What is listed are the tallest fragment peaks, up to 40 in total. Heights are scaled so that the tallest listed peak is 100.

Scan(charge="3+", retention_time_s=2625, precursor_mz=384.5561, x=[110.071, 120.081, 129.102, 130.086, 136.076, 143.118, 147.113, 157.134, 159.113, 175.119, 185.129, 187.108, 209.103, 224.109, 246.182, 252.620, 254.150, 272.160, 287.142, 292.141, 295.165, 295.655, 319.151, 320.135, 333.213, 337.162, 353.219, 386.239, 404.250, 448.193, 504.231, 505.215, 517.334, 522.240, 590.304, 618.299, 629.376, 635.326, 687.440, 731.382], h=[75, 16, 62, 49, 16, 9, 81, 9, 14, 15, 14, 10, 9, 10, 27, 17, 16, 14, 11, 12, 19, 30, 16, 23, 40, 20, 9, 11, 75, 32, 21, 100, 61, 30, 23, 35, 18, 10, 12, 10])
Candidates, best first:
#1 QAHQGILASVK: 99%
Mods: none
Chemical formula: C50H86N16O15
Theoretical neutral mass: 1150.6459 Da
Explained intensity: 84%
Bonds covered: 8 of 10
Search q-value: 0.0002
Observed mass: 1150.646 Da
Residues whose order the peaks leave open: Q1-H3
What each peak is:
| m/z | ion |
|---|---|
| 110.071 | H immonium |
| 129.102 | y1-H2O |
| 130.086 | y1-NH3 |
| 147.113 | y1 |
| 157.134 | internal-LA-CO |
| 159.113 | internal-SV-CO |
| 185.129 | internal-LA |
| 187.108 | internal-SV |
| 209.103 | internal-AH |
| 224.109 | b4-H2O^2+ |
| 246.182 | y2 |
| 252.620 | b5-H2O^2+ |
| 254.150 | internal-LAS-H2O |
| 272.160 | internal-LAS |
| 319.151 | b3-H2O |
| 320.135 | b3-NH3 |
| 333.213 | y3 |
| 337.162 | b3 |
| 386.239 | y4-H2O |
| 404.250 | y4 |
| 448.193 | b4-NH3 |
| 504.231 | b5-H2O |
| 505.215 | b5-NH3 |
| 517.334 | y5 |
| 522.240 | b5 |
| 618.299 | b6-NH3 |
| 635.326 | b6 |
| 687.440 | y7 |
| 731.382 | b7-NH3 |

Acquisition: Protein cleavage by trypsin. The instrument in this experiment was Orbitrap Exploris 480; ions were fragmented by HCD.